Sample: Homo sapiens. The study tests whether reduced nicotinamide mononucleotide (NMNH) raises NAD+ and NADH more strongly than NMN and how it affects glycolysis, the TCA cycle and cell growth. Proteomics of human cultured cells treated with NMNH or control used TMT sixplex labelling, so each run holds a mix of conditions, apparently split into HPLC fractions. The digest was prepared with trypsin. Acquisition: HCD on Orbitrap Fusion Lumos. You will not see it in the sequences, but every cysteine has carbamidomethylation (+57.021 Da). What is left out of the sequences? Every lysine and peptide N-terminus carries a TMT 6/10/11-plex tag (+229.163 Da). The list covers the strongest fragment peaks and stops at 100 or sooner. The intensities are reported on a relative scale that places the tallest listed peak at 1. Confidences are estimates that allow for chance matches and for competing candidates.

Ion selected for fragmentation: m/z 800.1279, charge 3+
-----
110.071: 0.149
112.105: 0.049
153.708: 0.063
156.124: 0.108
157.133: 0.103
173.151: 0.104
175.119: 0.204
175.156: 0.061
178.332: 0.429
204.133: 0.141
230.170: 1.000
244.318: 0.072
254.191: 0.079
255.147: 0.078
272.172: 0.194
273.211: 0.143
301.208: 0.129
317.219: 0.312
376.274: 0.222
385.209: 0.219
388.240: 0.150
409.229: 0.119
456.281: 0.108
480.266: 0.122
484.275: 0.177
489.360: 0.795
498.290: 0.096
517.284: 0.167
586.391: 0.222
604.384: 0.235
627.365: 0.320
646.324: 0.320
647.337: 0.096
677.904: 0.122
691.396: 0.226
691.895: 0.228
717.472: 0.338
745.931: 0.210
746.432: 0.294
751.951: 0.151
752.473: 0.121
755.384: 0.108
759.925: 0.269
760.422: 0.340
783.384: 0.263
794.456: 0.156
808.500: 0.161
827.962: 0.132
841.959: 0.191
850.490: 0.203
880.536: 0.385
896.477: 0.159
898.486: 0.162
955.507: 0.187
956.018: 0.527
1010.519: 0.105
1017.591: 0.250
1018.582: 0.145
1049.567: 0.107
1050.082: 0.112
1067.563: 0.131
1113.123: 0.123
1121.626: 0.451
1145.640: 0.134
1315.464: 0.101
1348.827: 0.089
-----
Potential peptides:
#1 ASEEHLKQHYIDLK, probability 0.99
Mods: only the fixed ones
Molecular formula: C100[13C]12H179N24[15N]3O30
Precursor error: -0.3 ppm
Matched intensity: 52%
Cleavages seen: 13 of 13
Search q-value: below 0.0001
Observed mass: 2397.362 Da
Annotated peaks:
* 376.274 = y1
* 489.360 = y2
* 604.384 = y3
* 717.472 = y4
* 880.536 = y5
* 1017.591 = y6
* 1145.640 = y7
* 751.951 = y8^2
* 808.500 = y9^2
* 301.208 = b1
* 388.240 = b2
* 517.284 = b3
* 646.324 = b4
* 783.384 = b5
* 896.477 = b6
* 627.365 = b7^2
* 691.396 = b8^2
* 759.925 = b9^2
* 955.507 = b12^2
* 273.211 = a1
* 755.384 = a5
* 794.456 = p-NH3^3
* 110.071 = immonium H
* 230.170 = cleaved tag
* 691.895 = b8^2 isotope
* 760.422 = b9^2 isotope